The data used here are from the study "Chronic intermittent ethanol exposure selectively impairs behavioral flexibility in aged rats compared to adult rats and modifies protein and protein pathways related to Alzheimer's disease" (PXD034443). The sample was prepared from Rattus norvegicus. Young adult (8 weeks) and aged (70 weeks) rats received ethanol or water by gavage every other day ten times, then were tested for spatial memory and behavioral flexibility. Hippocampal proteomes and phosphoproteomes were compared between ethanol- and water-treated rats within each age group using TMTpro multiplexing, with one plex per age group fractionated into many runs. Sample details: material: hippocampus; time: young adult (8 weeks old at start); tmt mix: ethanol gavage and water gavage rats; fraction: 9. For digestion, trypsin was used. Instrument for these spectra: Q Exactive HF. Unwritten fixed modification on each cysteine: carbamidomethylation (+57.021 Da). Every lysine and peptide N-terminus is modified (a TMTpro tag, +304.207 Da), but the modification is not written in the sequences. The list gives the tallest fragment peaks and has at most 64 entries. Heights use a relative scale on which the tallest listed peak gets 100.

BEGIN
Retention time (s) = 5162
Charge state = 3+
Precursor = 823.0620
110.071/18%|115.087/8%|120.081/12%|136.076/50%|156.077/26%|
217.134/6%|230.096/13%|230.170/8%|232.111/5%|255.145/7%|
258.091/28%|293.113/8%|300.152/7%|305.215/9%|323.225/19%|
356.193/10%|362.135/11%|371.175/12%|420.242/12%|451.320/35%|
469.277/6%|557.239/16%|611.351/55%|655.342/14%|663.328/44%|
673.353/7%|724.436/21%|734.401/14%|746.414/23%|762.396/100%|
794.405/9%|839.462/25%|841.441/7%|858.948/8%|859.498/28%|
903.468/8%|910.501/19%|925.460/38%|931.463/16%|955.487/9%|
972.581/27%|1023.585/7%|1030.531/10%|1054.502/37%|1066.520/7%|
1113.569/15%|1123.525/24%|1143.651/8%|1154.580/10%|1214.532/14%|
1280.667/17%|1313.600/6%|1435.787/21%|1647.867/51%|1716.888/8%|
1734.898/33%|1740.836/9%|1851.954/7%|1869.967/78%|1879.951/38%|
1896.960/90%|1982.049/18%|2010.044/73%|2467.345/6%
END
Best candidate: DENVYECVAQNSVGEITVH
Confidence: 0.99
Elemental formula: C98[13C]7H164N26[15N]2O38S | Monoisotopic mass: 2466.1658 Da | Matched intensity: 32%
Ions assigned: 110.071: H immonium | 136.076: Y immonium | 156.077: y1 | 255.145: y2 | 305.215: cleaved tag | 356.193: y3 | 420.242: b1 | 469.277: y4 | 655.342: y6 | 663.328: b3 | 734.401: a4 | 762.396: b4 | 841.441: y8 | 925.460: b5 | 955.487: y9 | 1054.502: b6 | 1066.520: y10-NH3 | 1154.580: y11 | 1214.532: b7 | 1313.600: b8